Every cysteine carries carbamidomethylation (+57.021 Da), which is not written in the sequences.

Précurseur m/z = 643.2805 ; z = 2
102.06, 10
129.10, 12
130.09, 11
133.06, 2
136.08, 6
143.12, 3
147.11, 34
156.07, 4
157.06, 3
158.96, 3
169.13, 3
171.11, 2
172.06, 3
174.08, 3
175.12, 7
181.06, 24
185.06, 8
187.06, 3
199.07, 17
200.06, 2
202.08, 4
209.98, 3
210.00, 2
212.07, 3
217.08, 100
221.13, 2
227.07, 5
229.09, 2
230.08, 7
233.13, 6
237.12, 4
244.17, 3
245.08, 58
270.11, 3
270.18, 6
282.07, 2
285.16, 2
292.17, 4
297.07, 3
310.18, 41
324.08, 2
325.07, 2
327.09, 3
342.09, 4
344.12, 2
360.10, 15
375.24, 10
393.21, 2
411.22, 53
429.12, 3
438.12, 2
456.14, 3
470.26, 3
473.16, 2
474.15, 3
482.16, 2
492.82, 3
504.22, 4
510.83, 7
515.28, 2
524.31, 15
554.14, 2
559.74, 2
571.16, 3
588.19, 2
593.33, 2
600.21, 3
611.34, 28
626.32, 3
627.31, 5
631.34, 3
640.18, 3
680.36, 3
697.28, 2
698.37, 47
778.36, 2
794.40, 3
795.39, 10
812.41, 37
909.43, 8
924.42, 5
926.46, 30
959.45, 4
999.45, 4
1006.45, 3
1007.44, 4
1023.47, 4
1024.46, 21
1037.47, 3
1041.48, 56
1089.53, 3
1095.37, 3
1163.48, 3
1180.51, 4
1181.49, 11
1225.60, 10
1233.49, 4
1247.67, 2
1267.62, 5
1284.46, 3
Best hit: DEDNNSSLTYK, confident, 99%
PTMs: none; Calculated mass: 1284.5470 Da; Precursor error: -0.4 ppm; Taxon: Candidatus Nitrosocaldus; Measured neutral mass: 1284.546 Da; Residues whose order the peaks leave open: D1-E2
Marked peaks: 147.11 = y1, 310.18 = y2, 411.22 = y3, 524.31 = y4, 611.34 = y5, 698.37 = y6, 812.41 = y7, 926.46 = y8, 1041.48 = y9, 245.08 = b2, 360.10 = b3, 474.15 = b4, 588.19 = b5, 129.10 = y1-18, 130.09 = y1-17, 292.17 = y2-18, 393.21 = y3-18, 593.33 = y5-18, 680.36 = y6-18, 794.40 = y7-18, 795.39 = y7-17, 909.43 = y8-17, 1023.47 = y9-18, 1024.46 = y9-17, 227.07 = b2-18, 342.09 = b3-18, 456.14 = b4-18, 571.16 = b5-17, 217.08 = a2, 202.08 = internal-NS, 229.09 = internal-NN, 230.08 = internal-DN, 344.12 = internal-DNN, 473.16 = internal-EDNN, 102.06 = E immonium, 136.08 = Y immonium

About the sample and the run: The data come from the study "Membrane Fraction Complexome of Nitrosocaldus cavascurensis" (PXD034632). Sample organism: Candidatus Nitrosocaldus cavascurensis. Recorded for this sample: material: cell membrane fraction; medium: freshwater medium with 1 mM ammonium chloride and 1 mM pyruvate; setting: bioreactor batch culture at 68 °C, pH 7.0; extract: n-dodecyl-beta-D-maltoside solubilized membrane proteins, blue-native PAGE gel bands. Protein digestion was performed with trypsin. Acquisition instrument: Q Exactive HF. The peak lists were processed by MaxQuant, which moves fragments of known charge to their 1+ m/z.